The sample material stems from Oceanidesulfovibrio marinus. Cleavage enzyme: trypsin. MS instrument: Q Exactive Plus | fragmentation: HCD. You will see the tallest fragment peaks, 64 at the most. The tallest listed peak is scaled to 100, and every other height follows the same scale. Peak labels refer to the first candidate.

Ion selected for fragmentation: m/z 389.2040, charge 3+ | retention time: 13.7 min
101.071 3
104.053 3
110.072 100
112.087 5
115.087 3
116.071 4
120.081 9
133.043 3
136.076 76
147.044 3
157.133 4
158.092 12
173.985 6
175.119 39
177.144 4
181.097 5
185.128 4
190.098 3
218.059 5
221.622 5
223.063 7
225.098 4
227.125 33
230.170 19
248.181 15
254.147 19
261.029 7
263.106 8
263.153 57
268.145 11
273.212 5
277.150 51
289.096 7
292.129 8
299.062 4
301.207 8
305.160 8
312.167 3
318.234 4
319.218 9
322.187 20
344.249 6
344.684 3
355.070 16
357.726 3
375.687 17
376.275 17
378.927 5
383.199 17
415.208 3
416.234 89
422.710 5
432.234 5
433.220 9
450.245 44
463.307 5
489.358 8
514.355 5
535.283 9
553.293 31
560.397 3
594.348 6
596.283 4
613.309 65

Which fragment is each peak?
y1 (175.119), y2 (322.187), y3 (450.245), y4 (613.309), y5(2+) (375.687), b1 (301.207), b2 (416.234), b3 (553.293), b3(2+) (277.150), b5(2+) (422.710), y1-NH3 (158.092), y2-NH3 (305.160), y3-H2O (432.234), y3-NH3 (433.220), y4-NH3 (596.283), b3-H2O (535.283), b3-H2O(2+) (268.145), a1 (273.212), precursor-H2O(3+) (383.199), int(YQ) (292.129), imm Q (101.071), imm H (110.072), imm R-NH3 (112.087), imm F (120.081), imm Y (136.076), cleaved tag (230.170)

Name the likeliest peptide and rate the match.
[TMT6plex]-AN[Deamidated]HYQFR
Certainty: firm, 99%